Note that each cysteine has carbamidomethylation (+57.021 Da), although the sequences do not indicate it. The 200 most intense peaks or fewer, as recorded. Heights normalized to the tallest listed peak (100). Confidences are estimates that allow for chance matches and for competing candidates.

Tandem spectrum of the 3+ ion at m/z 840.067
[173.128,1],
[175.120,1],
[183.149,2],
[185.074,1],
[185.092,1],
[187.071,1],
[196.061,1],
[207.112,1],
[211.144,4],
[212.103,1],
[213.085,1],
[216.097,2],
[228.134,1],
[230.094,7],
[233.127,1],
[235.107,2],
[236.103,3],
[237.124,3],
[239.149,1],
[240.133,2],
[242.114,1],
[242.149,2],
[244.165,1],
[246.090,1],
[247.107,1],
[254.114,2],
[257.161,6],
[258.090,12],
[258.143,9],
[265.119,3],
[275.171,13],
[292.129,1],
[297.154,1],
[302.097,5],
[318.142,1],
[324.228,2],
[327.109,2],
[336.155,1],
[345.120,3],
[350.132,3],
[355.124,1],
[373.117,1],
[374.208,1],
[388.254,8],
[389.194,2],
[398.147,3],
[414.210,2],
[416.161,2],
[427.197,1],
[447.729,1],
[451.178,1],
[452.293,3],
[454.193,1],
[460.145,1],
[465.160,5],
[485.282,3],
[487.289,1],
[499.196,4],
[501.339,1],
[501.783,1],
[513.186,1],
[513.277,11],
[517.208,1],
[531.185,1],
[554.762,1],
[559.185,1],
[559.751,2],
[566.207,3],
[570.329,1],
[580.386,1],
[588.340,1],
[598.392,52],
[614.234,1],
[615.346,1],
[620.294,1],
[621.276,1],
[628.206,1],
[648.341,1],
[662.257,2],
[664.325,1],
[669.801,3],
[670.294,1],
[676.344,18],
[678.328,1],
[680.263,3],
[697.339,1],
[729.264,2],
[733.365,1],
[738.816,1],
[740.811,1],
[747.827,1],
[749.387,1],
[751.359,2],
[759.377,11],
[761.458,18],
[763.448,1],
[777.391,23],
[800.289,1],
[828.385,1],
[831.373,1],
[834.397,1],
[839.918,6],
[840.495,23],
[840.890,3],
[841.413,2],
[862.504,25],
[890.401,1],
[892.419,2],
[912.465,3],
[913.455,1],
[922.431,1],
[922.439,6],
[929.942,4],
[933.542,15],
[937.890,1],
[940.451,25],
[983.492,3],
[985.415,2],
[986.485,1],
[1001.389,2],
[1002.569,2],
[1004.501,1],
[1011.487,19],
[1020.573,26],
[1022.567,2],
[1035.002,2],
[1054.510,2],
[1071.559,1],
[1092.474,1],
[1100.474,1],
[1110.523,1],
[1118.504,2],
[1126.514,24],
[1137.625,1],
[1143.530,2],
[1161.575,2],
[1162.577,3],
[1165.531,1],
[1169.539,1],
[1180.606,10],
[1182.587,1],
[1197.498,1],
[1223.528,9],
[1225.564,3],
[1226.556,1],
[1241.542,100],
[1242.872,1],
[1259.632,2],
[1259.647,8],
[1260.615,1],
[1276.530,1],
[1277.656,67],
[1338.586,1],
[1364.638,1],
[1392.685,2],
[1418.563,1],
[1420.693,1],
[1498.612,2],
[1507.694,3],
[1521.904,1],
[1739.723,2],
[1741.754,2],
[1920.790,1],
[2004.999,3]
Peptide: REQVYTYADDPCSATYPLIQK 99%
Mods: only the fixed ones
Elemental formula: C111H168N28O37S
Theoretical neutral mass: 2517.1846 Da
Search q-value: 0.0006
Neutral mass: 2517.179 Da
Stretches of unproven order: R1-Q3, Q20-K21
Ion assignments: 275.17 [y2], 388.25 [y3], 501.34 [y4], 598.39 [y5], 761.46 [y6], 862.50 [y7], 933.54 [y8], 1020.57 [y9], 1180.61 [y10], 1277.66 [y11], 1392.69 [y12], 414.21 [b3], 513.28 [b4], 676.34 [b5], 777.39 [b6], 389.19 [b6²⁺], 940.45 [b7], 1011.49 [b8], 1126.51 [b9], 1241.54 [b10], 621.28 [b10²⁺], 1338.59 [b11], 669.80 [b11²⁺], 1498.61 [b12], 1920.79 [b16], 257.16 [y2-H2O], 258.14 [y2-NH3], 1002.57 [y9-H2O], 501.78 [y9-H2O²⁺], 1259.65 [y11-H2O], 759.38 [b6-H2O], 922.44 [b7-H2O], 554.76 [b9-H2O²⁺], 1223.53 [b10-H2O], 740.81 [b12-H2O²⁺], 1739.72 [b15-H2O], 485.28 [a4], 983.49 [a8], 834.40 [parent-NH3³⁺], 183.15 [int. PL-CO], 185.09 [int. DP-CO], 187.07 [int. AD], 207.11 [int. YA-CO], 211.14 [int. PL], 213.09 [int. DP], 228.13 [int. QV], 230.09 [int. PC-CO], 235.11 [int. YA], 237.12 [int. YT-CO], 242.15 [int. IQ], 247.11 [int. YT-H2O], 258.09 [int. PC], 265.12 [int. YT], 302.10 [int. ADD], 324.23 [int. PLI], 327.11 [int. PCS-H2O], 336.16 [int. TYA], 345.12 [int. PCS], 350.13 [int. YAD], 373.12 [int. DPC], 374.21 [int. YPL], 416.16 [int. PCSA], 465.16 [int. YADD], 487.29 [int. YPLI], 517.21 [int. PCSAT]

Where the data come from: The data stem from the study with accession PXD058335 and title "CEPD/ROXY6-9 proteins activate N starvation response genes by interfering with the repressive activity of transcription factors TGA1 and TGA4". The biological material was derived from Arabidopsis thaliana. Proximity labeling (TurboID) was used to identify proteins near the glutaredoxin-like protein ROXY9/CEPD in Arabidopsis roots, to understand how CEPDs activate nitrogen starvation response genes through TGA1/TGA4 transcription factors. Roots from UBQ10:HA2-TurboID-ROXY9 lines (cepd quadruple mutant background) and a UBQ10:HA2-TurboID control line, grown under full-nutrition or full-to-low nitrogen transfer regimes, were biotin-labeled in 4 independent experiments. The sample: strain: Col-0; material: root; treatment: biotin 150 µM, 1 h; extract: streptavidin pull-down of biotinylated proteins. The enzyme used for digestion was trypsin. Analysis was carried out on Q Exactive HF. Where isotope peaks gave a fragment's charge, it was converted to its singly charged m/z.